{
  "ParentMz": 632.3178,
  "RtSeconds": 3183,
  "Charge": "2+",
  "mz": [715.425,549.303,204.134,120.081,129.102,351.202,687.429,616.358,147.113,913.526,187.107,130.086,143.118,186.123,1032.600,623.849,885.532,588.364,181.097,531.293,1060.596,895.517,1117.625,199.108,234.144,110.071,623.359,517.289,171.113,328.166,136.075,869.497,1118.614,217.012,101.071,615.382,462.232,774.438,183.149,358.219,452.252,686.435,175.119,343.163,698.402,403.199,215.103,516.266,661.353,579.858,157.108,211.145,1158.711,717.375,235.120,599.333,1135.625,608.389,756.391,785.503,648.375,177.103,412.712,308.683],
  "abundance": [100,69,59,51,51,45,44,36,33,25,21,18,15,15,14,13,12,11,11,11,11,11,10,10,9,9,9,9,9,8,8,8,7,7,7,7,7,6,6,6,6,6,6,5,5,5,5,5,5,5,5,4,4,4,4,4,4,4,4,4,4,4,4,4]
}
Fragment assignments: y1 (147.11), y2 (234.14), y6 (661.35), y7 (774.44), b2 (215.10), b3 (343.16), y1-H2O (129.10), y1-NH3 (130.09), y5-NH3 (516.27), a2 (187.11), Imm-Q (101.07)
Candidate: DVQM[+15.9949]LQDAISK
Assignment confidence: 0.90
Formula: C52H90N14O20S | Intensity explained: 18% | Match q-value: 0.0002 | Protein match: Hsp90 co-chaperone Cdc37 (Cdc37, Q61081) | Location: 314-324 | Residues the ladder does not order: D1-V2, Q6-I9
Likely interfering peptide: RFVNVVPTFGK [z=2] - y2 (204.13), y3 (351.20), y4 (452.25), b4 (517.29), y5 (549.30), b5 (616.36), y6 (648.38), b6 (715.43), b8 (913.53), b9 (1060.60), b10 (1117.63)

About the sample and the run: Organism: Mus musculus. Conditions of this sample: strain: NRAS-mutated mouse melanoma cells; material: cultured melanoma cells; medium: HAM F-12 with 10% fetal bovine serum; extract: anti-ARAF immunoprecipitation, on-bead tryptic digest. Protease used: trypsin. Spectra were recorded on Q Exactive HF-X using HCD fragmentation.